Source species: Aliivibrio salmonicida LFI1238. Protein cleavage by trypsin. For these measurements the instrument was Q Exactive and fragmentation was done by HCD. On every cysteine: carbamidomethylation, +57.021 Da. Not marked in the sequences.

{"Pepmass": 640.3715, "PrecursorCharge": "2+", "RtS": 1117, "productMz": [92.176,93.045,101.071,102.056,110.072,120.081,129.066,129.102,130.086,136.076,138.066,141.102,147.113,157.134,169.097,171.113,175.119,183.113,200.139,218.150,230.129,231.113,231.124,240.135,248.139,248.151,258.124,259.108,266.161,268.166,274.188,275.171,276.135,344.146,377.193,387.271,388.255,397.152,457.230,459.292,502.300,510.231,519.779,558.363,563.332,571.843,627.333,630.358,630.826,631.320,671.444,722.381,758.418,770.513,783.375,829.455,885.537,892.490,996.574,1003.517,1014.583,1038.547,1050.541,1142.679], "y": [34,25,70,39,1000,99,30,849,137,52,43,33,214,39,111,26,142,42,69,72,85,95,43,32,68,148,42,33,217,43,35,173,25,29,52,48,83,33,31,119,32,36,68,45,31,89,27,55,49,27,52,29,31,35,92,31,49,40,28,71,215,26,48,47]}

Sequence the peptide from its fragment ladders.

From precursor m/z 640.3715 and charge 2+, the neutral mass comes to 1278.728 Da.

y ions in order from the C-terminus, measured from water plus a proton (19.018):
y1 147.113: +128.095 = K
y2 218.150: +71.037 = A
y3 275.171: +57.021 = G
y4 388.255: +113.084 = L/I
y5 459.292: +71.037 = A
y6 558.363: +99.071 = V
y7 671.444: +113.081 = L/I
y8 770.513: +99.069 = V
y9 885.537: +115.024 = D
y10 1014.583: +129.046 = E
y11 1142.679: +128.096 = K
Remaining mass between the last y ion and MH+: 137.06 = H

b-ion ladder, read starting at the N-terminus, from a single proton (1.007):
b2 266.161: +265.154 = perhaps H + K (order unknown)
b4 510.231: +244.070 = perhaps D + E, or M(+15.99) + P (order unknown)
b6 722.381: +212.150 = perhaps L/I + V (order unknown)
b8 892.490: +170.109 = perhaps A + V, or G + L/I (order unknown)

The peptide that matches is HKEDVLVALGAK, with a calculated mass of 1278.730 Da. The steps do not tell L from I, so the letters chosen there are not shown by the ladders.

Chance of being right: 0.99
Interpreted peaks:
mz,ion
101.071,int(GA-CO)
102.056,Imm-E
110.072,Imm-H
129.066,int(GA)
129.102,y1-H2O
130.086,y1-NH3
147.113,y1
171.113,int(VA)
200.139,y2-H2O
218.150,y2
248.151,b2-H2O
266.161,b2
275.171,y3
344.146,int(EDV)
377.193,b3-H2O
388.255,y4
457.230,int(EDVL)
459.292,y5
510.231,b4
558.363,y6
563.332,y11-NH3++
571.843,y11++
671.444,y7
722.381,b6
770.513,y8
885.537,y9
892.490,b8
996.574,y10-H2O
1014.583,y10
1142.679,y11